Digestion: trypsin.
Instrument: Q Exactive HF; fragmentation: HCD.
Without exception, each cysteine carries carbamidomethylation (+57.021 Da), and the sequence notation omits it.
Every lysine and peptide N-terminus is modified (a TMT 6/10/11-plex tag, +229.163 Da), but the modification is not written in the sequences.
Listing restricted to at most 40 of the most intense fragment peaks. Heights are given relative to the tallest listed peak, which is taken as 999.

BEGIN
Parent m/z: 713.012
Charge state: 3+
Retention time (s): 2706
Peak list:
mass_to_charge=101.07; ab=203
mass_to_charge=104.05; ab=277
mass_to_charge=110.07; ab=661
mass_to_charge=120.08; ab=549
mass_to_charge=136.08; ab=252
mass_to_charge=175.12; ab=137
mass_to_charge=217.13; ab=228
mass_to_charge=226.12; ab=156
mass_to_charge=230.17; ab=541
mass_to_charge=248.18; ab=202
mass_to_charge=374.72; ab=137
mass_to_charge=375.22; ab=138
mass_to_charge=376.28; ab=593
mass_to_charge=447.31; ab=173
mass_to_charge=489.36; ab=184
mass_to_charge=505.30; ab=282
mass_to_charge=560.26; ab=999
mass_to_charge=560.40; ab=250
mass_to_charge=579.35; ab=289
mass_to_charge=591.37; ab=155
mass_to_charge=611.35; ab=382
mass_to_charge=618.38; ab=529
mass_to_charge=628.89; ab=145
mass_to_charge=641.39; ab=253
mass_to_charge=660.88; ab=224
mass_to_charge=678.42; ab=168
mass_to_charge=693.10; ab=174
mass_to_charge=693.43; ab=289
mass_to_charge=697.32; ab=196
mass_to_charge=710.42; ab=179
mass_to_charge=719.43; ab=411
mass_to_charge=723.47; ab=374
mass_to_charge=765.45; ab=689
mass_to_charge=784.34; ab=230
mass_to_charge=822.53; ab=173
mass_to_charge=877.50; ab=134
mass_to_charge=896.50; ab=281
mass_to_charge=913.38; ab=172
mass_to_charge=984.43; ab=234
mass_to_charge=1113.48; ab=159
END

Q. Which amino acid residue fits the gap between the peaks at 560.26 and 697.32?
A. The spacing comes out at 137.06. That corresponds to histidine (H), residue mass 137.06.

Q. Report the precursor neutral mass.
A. 2136.014 Da [(m/z − 1.00728) × 3].

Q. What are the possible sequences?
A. FQLFMQEAESHPQCR
Posterior probability: 0.99
Runners-up: nothing close

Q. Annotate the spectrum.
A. 175.12 y1; 560.26 y4; 697.32 y5; 984.43 y8; 1113.48 y9; 505.30 b2; 618.38 b3; 765.45 b4; 896.50 b5; 226.12 int(PQ); 101.07 imm(Q); 104.05 imm(M); 110.07 imm(H); 120.08 imm(F); 230.17 intact tag

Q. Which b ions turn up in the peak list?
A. b2, b3, b4 and b5.

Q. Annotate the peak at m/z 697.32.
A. m/z 697.32 is assigned as y5, that is, the last 5 residues (HPQCR), charge 1+.

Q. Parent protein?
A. Rho guanine nucleotide exchange factor 11 (Arhgef11, Q9ES67), residues 861 to 875.